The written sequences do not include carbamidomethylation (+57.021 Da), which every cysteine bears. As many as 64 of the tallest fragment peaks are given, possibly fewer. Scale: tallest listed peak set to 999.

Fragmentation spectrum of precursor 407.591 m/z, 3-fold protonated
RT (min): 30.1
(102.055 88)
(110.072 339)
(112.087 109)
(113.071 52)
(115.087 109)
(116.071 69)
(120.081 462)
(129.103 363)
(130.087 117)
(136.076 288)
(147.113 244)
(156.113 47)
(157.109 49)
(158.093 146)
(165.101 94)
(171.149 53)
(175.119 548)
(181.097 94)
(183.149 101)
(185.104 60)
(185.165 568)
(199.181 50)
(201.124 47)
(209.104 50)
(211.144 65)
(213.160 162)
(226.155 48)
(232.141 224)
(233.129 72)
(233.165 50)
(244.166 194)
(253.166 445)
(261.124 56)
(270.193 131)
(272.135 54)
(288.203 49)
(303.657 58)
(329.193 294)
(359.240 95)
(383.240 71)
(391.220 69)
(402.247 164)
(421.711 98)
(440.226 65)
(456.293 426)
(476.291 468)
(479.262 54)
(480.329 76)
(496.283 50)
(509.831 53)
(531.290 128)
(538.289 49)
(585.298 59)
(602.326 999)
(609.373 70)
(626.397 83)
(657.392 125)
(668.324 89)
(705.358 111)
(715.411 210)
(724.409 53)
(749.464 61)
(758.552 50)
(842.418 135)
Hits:
1. LRPLERPALR, probability 99%
Formula: C54H97N19O13 | Calculated monoisotopic mass: 1219.7513 Da | Share of listed intensity explained: 28% | Cleavages seen: 7 of 9 | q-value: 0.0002
Fragment annotation: 175.119 [y1 +R] | 288.203 [y2 +L] | 359.240 [y3 +A] | 456.293 [y4 +P] | 476.291 [y8++] | 270.193 [b2 +LR] | 480.329 [b4 +PL] | 609.373 [b5 +E] | 383.240 [b6++ +R] | 157.109 [y1-H2O] | 158.093 [y1-NH3] | 724.409 [y6-NH3] | 253.166 [b2-NH3] | 102.055 [immonium E] | 112.087 [immonium R-NH3]

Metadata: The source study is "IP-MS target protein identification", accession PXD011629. Monoclonal antibodies were used to immunoprecipitate their target proteins from cell culture extracts, maize or zebrafish tissue lysates. The specific bands, identified by comparison with a negative antibody control on SDS-PAGE and Western blot, were excised and analysed by LC-MS/MS to identify the antigen. Conditions of this sample: material: SDS-PAGE gel band of immunoprecipitate; treatment: immunoprecipitation with monoclonal antibody; extract: antibody pull-down, in-gel digest. The peptides come from proteins digested with trypsin. MS/MS fragmentation: HCD.